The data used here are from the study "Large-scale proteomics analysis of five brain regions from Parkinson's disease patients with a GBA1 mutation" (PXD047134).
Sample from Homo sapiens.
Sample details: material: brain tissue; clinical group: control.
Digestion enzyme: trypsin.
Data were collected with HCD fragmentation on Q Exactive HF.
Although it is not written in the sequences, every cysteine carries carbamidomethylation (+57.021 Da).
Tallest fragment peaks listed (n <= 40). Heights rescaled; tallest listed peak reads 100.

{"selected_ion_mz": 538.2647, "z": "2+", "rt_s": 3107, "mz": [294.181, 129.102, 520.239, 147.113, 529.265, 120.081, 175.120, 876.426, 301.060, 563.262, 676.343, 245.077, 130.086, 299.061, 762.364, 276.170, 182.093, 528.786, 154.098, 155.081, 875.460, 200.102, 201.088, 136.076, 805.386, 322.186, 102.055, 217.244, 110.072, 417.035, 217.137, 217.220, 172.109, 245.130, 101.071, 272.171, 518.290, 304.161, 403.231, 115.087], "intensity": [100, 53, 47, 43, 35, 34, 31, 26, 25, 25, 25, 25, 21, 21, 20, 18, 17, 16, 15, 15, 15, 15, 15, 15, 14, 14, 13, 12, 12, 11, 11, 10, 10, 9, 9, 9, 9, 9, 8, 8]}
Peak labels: 101.07 a1, 102.06 imm E, 172.11 a2, 175.12 y1, 182.09 b2-H2O, 200.10 b2, 304.16 y2, 403.23 y3, 529.27 prec-H2O++, 563.26 y4, 676.34 y5, 805.39 y6, 876.43 y7
Peptide call: QAAELCVER
Conf.: very strong, 99%
Mods: only the fixed ones
Formula: C43H74N14O16S
Theoretical neutral mass: 1074.5128 Da
Share of listed intensity explained: 28%
Protein's organism: Homo sapiens
Precursor neutral mass: 1074.515 Da